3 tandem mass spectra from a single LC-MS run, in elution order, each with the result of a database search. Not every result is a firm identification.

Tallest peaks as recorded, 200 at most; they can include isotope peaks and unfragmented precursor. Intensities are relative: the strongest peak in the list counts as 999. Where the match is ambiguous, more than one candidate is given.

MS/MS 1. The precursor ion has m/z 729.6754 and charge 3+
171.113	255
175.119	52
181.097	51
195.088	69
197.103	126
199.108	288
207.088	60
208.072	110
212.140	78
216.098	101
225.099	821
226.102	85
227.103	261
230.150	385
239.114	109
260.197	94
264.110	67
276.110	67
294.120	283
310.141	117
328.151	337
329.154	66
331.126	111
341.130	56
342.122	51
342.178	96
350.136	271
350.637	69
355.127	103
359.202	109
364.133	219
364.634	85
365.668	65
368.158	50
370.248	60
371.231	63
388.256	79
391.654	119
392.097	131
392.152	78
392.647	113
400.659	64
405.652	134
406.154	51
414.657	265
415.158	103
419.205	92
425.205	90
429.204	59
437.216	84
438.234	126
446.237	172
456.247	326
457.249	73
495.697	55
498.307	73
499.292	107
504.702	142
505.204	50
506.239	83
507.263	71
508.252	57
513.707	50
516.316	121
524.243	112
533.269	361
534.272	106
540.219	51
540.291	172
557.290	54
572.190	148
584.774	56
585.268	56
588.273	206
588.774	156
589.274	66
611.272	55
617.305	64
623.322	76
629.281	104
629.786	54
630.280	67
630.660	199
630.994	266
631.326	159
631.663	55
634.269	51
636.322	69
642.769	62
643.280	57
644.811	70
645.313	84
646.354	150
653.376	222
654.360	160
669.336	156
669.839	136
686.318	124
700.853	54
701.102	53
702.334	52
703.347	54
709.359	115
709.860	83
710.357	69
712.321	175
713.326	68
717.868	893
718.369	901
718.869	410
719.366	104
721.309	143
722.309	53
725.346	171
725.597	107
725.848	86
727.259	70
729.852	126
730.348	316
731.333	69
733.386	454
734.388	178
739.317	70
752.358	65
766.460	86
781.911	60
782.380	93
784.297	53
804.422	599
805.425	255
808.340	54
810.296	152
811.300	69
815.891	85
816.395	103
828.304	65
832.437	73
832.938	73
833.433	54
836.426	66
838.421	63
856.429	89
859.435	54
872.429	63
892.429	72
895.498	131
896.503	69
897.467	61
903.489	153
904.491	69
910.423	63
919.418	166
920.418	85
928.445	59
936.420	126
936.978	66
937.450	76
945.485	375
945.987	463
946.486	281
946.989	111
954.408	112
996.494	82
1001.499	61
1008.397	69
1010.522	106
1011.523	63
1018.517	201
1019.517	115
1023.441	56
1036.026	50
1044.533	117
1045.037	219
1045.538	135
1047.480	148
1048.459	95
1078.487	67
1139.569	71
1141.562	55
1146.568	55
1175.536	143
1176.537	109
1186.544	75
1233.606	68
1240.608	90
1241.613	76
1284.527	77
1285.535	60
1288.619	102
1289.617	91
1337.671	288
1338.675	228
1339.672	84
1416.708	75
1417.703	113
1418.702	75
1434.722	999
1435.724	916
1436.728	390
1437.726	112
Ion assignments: 175.119: y1, 359.202: y3, 446.237: y4, 533.269: y5, 646.354: y6, 733.386: y7, 804.422: y8, 903.489: y9, 1018.517: y10, 1146.568: y11, 1233.606: y12, 617.305: y12^2+, 739.317: b6, 954.408: b8, 1284.527: b11, 642.769: b11^2+, 342.178: y3-NH3, 1001.499: y10-NH3, 816.395: y16-NH3^2+, 540.291: b5-H3PO4, 721.309: b6-H2O, 808.340: b7-H2O, 856.429: b8-H3PO4, 1186.544: b11-H3PO4, 534.272: y5 13C, 722.309: b6-H2O 13C, 734.388: y7 13C, 805.425: y8 13C, 904.491: y9 13C, 1019.517: y10 13C, 1285.535: b11 13C
Putative peptide: RQSS(+79.97)VTSQSQDVASLSSPSR
Probability correct: 50%
Alternatives: RQS(+79.97)SVTSQSQDVASLSSPSR 45%
Localization is not certain.

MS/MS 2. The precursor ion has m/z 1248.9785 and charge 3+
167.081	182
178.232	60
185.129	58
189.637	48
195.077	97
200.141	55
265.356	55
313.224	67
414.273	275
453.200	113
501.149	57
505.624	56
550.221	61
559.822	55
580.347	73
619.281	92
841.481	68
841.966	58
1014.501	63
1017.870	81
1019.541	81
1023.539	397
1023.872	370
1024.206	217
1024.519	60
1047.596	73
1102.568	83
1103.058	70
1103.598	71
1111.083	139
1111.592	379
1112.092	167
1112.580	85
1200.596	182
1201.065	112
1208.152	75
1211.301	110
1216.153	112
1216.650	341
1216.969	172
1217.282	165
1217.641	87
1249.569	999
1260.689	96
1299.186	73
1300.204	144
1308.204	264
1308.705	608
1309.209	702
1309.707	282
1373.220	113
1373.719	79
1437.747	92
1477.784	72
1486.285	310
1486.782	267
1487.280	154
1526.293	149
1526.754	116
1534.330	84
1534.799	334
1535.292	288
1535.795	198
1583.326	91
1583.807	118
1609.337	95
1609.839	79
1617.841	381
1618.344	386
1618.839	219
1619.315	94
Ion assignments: 1047.596: y10, 559.822: y11^2+, 1111.083: y22^2+, 1216.153: y24^2+, 1308.204: y26^2+, 1534.330: y30^2+, 185.129: b2, 313.224: b3, 414.273: b4, 1102.568: y22-NH3^2+, 1299.186: y26-H2O^2+, 580.347: b6-H3PO4, 1308.705: y26^2+ 13C, 1309.209: y26^2+ 13C2, 1309.707: y26^2+ 13C3
Putative peptide: IAKTPS(+79.97)PPEEPSPLPSPTASPNHTLAPASPAPVRPR
Probability correct: 80%
Alternatives: IAKT(+79.97)PSPPEEPSPLPSPTASPNHTLAPASPAPVRPR 5%; anything else 15%
Localization is not certain.

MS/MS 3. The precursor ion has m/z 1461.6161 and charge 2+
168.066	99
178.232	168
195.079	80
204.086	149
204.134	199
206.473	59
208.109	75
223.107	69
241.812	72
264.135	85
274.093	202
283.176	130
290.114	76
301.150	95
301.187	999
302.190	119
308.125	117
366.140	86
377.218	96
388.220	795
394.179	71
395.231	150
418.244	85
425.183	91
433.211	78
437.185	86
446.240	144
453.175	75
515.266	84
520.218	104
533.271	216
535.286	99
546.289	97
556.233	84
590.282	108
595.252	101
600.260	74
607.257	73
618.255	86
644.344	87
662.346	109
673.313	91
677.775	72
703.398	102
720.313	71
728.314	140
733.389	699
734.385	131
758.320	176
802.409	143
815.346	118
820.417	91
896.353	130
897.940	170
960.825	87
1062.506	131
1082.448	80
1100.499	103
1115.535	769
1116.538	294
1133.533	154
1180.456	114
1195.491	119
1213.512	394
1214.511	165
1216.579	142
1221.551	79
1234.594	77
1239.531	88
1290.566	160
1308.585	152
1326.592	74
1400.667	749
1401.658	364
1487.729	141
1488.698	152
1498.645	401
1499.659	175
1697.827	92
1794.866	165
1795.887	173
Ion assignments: 204.134: y2, 301.187: y3, 388.220: y4, 535.286: y5, 733.389: y7, 1213.512: y11, 1498.645: y14, 308.125: b3, 618.255: b5, 283.176: y3-H2O, 802.409: y8-H3PO4, 1115.535: y11-H3PO4, 1195.491: y11-H2O, 1216.579: y12-H3PO4, 1400.667: y14-H3PO4, 1697.827: y17-H3PO4, 897.940: y18-H3PO4^2+, 290.114: b3-H2O, 453.175: b4-H2O, 758.320: b7-H2O, 1326.592: b13-H3PO4, 395.231: internal PPLS, 433.211: internal PTFS, 302.190: y3 13C, 1116.538: y11-H3PO4 13C, 1214.511: y11 13C, 1499.659: y14 13C
Putative peptide: GYSYFTGSS(+79.97)PPLSPSTPSES(+79.97)PTFSPGK
Probability correct: 55%
Alternatives: GYSYFT(+79.97)GSSPPLSPSTPSES(+79.97)PTFSPGK 15%; GYSYFTGS(+79.97)SPPLSPSTPSES(+79.97)PTFSPGK 10%; GYSYFTGSS(+79.97)PPLSPSTPS(+79.97)ESPTFSPGK 10%
Localization is not certain.

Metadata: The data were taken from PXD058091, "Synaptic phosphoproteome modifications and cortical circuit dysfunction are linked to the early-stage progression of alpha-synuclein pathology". The sample was obtained from Mus musculus. Sample details: strain: C57; material: sensorimotor cortex homogenate; treatment: monomeric alpha-synuclein (control); time: 3 months post-injection; extract: phosphopeptide enrichment (PolyMAC). Proteolysis: trypsin. Instrument = Orbitrap Fusion Lumos; fragmentation = HCD.